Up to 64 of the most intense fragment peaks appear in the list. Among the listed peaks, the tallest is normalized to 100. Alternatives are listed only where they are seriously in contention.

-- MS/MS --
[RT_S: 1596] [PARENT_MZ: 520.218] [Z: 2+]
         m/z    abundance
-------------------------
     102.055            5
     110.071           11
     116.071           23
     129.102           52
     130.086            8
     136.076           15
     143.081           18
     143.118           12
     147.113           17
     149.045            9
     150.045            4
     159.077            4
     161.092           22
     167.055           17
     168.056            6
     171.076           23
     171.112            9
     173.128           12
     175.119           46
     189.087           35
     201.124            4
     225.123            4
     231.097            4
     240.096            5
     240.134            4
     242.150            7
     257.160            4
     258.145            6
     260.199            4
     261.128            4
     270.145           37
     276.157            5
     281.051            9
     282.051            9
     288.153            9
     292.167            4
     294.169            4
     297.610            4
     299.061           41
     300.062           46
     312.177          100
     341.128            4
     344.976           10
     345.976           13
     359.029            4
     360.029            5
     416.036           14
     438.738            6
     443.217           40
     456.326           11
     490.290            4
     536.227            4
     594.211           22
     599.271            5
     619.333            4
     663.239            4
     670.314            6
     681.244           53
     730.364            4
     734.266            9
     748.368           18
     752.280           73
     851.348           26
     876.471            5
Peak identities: y1 at 175.119, y2 at 312.177, y3 at 443.217, y4 at 594.211, y4^2 at 297.610, y5 at 681.244, y5^2 at 341.128, y6 at 752.280, y7 at 851.348, b2 at 189.087, b3 at 288.153, y2-H2O at 294.169, y5-H2O at 663.239, y6-H2O at 734.266, b2-H2O at 171.076, b3-H2O at 270.145, a2 at 161.092, int. VA-CO at 143.118, int. AS at 159.077, int. VA at 171.112, int. TV-CO at 173.128, int. TV at 201.124, int. VAS-H2O at 240.134, int. VAS at 258.145, imm(H) at 110.071
Interpretation: STVASC(triox)MHR
Match confidence: 90%
Modifications: trioxidation on C6
Elemental formula: C38H66N14O16S2
Calculated mass: 1038.4223 Da
Bond coverage: 7 of 8
Organism: Mus musculus
Order not shown by the fragments: S1-T2

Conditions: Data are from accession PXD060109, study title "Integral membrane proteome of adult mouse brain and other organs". The origin of the sample is Mus musculus. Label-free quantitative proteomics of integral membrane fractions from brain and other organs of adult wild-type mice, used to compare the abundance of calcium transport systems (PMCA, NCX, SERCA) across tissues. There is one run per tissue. Conditions of this sample: genotype: wild type; material: forebrain; extract: integral membrane fraction (carbonate-extracted); time: adult. The proteins underwent trypsin digestion.